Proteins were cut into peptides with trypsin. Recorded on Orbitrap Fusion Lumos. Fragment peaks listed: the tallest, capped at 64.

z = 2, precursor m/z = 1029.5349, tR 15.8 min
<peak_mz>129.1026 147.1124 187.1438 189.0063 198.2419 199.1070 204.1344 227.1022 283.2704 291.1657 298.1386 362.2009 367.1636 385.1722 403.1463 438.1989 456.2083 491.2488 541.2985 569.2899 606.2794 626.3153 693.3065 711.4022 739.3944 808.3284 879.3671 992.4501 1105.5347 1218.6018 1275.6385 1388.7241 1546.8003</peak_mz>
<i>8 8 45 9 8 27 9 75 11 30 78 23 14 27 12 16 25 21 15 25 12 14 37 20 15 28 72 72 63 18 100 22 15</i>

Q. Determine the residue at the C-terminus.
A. K, that is, lysine.

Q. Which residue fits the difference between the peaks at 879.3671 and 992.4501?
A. Peak-to-peak difference 113.0830; matches leucine or isoleucine (L/I), residue mass 113.0841.

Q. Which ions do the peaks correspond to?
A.
  147.1124 y1
  204.1344 y2
  291.1657 y3
  362.2009 y4
  491.2488 y5
  606.2794 y6
  693.3065 y7
  808.3284 y8
  879.3671 y9
  992.4501 y10
  1105.5347 y11
  1218.6018 y12
  1275.6385 y13
  1388.7241 y14
  1546.8003 y16
  129.1026 y1-H2O
  187.1438 a2
  199.1070 int PE-CO
  227.1022 int PE
  298.1386 int PEA
  385.1722 int PEAS
  403.1463 int SDEA
  456.2083 int PEASA
  569.2899 int PEASAL

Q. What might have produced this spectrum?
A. TIPEASALGLILADSDEASGK
Probability correct: 99%
Close rivals: n/a